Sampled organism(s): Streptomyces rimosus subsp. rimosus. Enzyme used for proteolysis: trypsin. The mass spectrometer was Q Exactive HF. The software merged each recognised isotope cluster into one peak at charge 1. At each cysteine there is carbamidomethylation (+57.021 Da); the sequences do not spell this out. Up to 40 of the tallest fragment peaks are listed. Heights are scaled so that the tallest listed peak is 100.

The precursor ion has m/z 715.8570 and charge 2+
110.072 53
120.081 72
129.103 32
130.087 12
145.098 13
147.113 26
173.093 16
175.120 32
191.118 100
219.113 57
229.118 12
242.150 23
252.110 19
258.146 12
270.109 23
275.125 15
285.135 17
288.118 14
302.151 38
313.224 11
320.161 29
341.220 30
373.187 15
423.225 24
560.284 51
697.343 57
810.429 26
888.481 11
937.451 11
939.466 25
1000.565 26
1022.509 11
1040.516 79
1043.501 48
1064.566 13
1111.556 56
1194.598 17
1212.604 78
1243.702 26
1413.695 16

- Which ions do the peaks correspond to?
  {"y(1) +K": 147.113, "y(3) +FE": 423.225, "y(4) +H": 560.284, "y(5) +H": 697.343, "y(6) +I": 810.429, "y(7) +E": 939.466, "y(8) +T": 1040.516, "y(9) +A": 1111.556, "y(10) +T": 1212.604, "b(2) +AF": 219.113, "b(3) +T": 320.161, "y(1)-18": 129.103, "y(1)-17": 130.087, "y(2)-18": 258.146, "y(8)-18": 1022.509, "y(10)-18": 1194.598, "b(3)-18": 302.151, "b(4)-18": 373.187, "a(2)": 191.118, "int. TA-28": 145.098, "int. TA": 173.093, "int. HH": 275.125, "int. HF": 285.135, "imm. H": 110.072, "imm. F": 120.081}

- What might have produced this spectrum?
  #1 AFTATEIHHFEK	almost certain

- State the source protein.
  Aminodeoxyfutalosine synthase (mqnE1, A0ABY3Z389), residues 145 to 156.